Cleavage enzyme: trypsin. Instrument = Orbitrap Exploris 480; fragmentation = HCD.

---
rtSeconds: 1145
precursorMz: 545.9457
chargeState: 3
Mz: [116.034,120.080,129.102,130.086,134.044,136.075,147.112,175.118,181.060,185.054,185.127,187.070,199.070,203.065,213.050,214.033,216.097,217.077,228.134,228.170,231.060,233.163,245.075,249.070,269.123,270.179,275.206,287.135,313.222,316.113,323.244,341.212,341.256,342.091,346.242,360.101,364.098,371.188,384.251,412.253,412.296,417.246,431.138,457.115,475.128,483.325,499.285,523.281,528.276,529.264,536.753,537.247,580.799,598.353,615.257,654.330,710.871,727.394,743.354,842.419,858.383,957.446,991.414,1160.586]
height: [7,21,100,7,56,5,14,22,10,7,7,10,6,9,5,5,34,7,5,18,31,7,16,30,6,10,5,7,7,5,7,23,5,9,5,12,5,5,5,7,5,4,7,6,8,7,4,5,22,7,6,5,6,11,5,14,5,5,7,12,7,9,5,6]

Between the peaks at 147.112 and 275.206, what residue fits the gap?
Taking the difference yields 128.094, in agreement with lysine (K), residue mass 128.095.

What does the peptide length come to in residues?
Number of residues: 14.

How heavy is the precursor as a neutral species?
Evaluating 3 × (m/z − 1.00728) gives 1634.815 Da.

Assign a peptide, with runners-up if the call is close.
SQIFDDQDNKVAKK
Certainty: confident

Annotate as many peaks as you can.
120.080: imm F; 129.102: y1-H2O; 130.086: y1-NH3; 147.112: y1; 199.070: b2-NH3; 216.097: b2; 275.206: y2; 346.242: y3; 523.281: y9++; 580.799: y10++; 654.330: y11++; 710.871: y12++; 1160.586: y10

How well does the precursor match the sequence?
Using the theoretical m/z of 545.9494, one obtains an error of -6.8 ppm.